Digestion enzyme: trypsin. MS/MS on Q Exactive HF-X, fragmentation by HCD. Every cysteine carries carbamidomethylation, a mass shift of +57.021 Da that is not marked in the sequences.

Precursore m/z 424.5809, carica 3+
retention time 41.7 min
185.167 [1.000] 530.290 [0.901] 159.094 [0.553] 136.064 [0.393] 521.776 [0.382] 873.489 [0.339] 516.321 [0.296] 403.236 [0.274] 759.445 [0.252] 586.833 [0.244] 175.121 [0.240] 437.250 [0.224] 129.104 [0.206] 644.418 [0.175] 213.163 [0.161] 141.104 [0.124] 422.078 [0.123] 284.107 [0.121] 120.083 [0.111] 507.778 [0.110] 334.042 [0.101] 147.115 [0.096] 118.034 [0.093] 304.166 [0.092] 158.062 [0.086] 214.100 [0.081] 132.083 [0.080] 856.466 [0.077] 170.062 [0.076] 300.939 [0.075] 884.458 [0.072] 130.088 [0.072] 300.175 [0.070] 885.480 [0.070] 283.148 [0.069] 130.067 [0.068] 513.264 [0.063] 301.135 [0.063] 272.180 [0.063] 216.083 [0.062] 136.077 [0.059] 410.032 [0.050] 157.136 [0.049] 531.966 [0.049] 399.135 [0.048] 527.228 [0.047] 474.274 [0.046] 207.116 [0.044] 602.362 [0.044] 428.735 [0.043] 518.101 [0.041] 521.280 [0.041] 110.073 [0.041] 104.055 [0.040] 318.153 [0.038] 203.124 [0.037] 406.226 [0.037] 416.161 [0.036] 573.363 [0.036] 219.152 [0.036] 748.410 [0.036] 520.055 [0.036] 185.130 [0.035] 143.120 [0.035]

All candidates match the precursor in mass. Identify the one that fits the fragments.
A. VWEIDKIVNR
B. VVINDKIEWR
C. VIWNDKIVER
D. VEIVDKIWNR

C, VIWNDKIVER. Matched b and y ions: 2 for A, 2 for B, 11 for C and 2 for D.

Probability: 0.99
What each peak is:
m/z 185.167: a2
m/z 530.290: y8²⁺
m/z 159.094: Imm-W
m/z 521.776: y8-NH3²⁺
m/z 873.489: y7
m/z 516.321: y4
m/z 403.236: y3
m/z 759.445: y6
m/z 586.833: y9²⁺
m/z 175.121: y1
m/z 437.250: y7²⁺
m/z 644.418: y5
m/z 213.163: b2
m/z 304.166: y2
m/z 856.466: y7-NH3
m/z 300.175: internal-IW
m/z 301.135: internal-WN
m/z 272.180: internal-IW-CO
m/z 428.735: y7-NH3²⁺
m/z 521.280: y8-H2O²⁺
m/z 416.161: internal-WND